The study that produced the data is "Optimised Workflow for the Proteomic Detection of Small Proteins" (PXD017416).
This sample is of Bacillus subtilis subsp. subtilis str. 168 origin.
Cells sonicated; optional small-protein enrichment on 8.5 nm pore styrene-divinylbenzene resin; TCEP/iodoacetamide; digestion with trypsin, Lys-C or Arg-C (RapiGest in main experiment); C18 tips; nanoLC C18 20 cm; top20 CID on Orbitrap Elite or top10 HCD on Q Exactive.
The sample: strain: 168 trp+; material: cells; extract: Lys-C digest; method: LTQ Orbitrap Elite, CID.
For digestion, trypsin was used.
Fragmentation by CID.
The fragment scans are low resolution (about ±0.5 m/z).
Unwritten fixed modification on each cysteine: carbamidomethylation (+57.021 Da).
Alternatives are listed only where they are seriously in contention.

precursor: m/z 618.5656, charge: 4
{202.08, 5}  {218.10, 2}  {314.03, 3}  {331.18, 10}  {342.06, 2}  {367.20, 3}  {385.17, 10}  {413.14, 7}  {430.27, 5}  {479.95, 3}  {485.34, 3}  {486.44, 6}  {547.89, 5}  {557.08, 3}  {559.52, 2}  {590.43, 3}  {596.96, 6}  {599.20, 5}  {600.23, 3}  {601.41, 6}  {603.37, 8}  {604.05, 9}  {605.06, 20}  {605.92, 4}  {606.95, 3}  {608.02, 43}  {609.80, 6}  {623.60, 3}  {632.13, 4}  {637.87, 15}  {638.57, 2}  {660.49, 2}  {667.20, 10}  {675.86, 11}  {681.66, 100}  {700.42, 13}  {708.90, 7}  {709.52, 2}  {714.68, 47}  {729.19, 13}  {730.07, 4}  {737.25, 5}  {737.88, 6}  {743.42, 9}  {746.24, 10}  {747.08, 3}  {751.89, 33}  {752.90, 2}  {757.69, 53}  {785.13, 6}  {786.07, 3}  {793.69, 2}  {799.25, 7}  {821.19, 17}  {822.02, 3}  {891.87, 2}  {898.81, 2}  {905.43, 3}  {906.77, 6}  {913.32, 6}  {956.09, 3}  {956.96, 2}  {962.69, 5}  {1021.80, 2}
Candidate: SNEVMVK[Carbamyl]ALGEHLFEHFIEAK - strong
PTMs: carbamylation on K7 | Theoretical neutral mass: 2470.2315 Da | Mass error: +0.7 ppm | Bond coverage: 10 of 20 | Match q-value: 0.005 | Source protein: Glutamine synthetase (glnA, P12425) | Position in protein: 401-421 | Organism: Bacillus subtilis | Measured neutral mass: 2470.233 Da
Matched peaks:
m/z 202.08: b(2)
m/z 218.10: y(2)
m/z 331.18: b(3)
m/z 413.14: b(4)-NH3
m/z 430.27: b(4)
m/z 601.41: b(11)++
m/z 605.06: y(15)+++
m/z 637.87: y(16)+++
m/z 681.66: y(17)+++
m/z 700.42: y(11)++
m/z 714.68: y(18)+++
m/z 729.19: y(12)++
m/z 746.24: b(19)-H2O+++
m/z 757.69: y(19)+++
m/z 821.19: y(14)++
m/z 956.09: y(16)++